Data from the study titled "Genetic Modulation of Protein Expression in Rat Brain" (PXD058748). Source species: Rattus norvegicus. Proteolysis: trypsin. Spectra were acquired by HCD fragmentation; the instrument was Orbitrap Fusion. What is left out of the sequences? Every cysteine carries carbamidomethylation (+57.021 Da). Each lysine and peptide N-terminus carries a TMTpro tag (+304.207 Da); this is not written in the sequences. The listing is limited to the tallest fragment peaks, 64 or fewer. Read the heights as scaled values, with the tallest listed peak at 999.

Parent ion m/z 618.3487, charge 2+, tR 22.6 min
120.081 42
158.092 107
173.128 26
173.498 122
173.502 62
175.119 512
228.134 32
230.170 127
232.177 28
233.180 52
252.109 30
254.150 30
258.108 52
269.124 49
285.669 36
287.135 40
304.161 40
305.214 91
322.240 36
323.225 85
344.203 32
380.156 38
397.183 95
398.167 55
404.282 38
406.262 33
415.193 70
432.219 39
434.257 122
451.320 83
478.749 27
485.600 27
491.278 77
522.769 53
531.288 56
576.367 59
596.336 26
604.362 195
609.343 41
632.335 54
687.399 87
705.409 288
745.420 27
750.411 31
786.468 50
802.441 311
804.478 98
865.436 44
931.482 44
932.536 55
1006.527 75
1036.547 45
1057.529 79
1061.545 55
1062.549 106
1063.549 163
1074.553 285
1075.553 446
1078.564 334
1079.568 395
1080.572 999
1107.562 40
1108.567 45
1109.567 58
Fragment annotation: 175.119 y1+ +R, 304.161 y2+ +E, 432.219 y3+ +Q, 531.288 y4+ +V, 632.335 y5+ +T, 745.420 y6+ +L, 802.441 y7+ +G, 434.257 b1+ +E, 491.278 b2+ +G, 604.362 b3+ +L, 705.409 b4+ +T, 804.478 b5+ +V, 932.536 b6+ +Q, 158.092 y1-NH3+, 287.135 y2-NH3+, 415.193 y3-NH3+, 687.399 b4-H2O+, 786.468 b5-H2O+, 406.262 a1+, 576.367 a3+, 609.343 prec-H2O++, 305.214 tag ion
Best match: EGLTVQER - 0.99
Mods: only the fixed ones
Formula: C46[13C]7H91N13[15N]2O18
Monoisotopic mass: 1234.6842 Da
Error: -1.1 ppm
Explained intensity: 35%
From protein: Myosin phosphatase Rho interacting protein (Mprip, A0A0G2JUR5)
Taxon: Rattus norvegicus
Precursor neutral mass: 1234.683 Da